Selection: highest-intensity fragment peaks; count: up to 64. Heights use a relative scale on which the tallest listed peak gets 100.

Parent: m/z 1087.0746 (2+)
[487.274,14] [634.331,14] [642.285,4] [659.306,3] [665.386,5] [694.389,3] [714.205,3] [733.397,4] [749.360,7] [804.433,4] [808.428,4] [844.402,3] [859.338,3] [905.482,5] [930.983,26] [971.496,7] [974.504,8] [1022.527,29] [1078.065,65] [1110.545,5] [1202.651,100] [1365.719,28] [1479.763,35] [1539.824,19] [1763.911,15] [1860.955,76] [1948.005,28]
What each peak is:
634.331 → y5
733.397 → y6
804.433 → y7
905.482 → y8
1202.651 → y11
1365.719 → y12
1479.763 → y13
1763.911 → y16
1860.955 → y17
930.983 → y17²⁺
1948.005 → y18
974.504 → y18²⁺
694.389 → b7
808.428 → b8
971.496 → b9
1539.824 → b15
1078.065 → precursor-H2O²⁺
Matches:
#1 KPSPGNLNYPSITAVFPTNR (0.99)
Mods: none | Calculated monoisotopic mass: 2172.1328 Da | Precursor mass error: +0.9 ppm | Explained intensity: 85% | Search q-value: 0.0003 | From protein: Subtilisin-like protease SBT1.6 (SBT1.6, O49607) | Location: 648-667 | Species: Arabidopsis thaliana | Observed mass: 2172.135 Da | Order not fixed by the main ion series: K1-P2, G5-L7, P10-I12, F16-R20

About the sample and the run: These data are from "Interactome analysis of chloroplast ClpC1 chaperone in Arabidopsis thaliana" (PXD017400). Organism: Arabidopsis thaliana. Sample details: material: rosette leaf, StrepTactin affinity eluate. The enzyme used for digestion was trypsin. Which instrument? Q Exactive.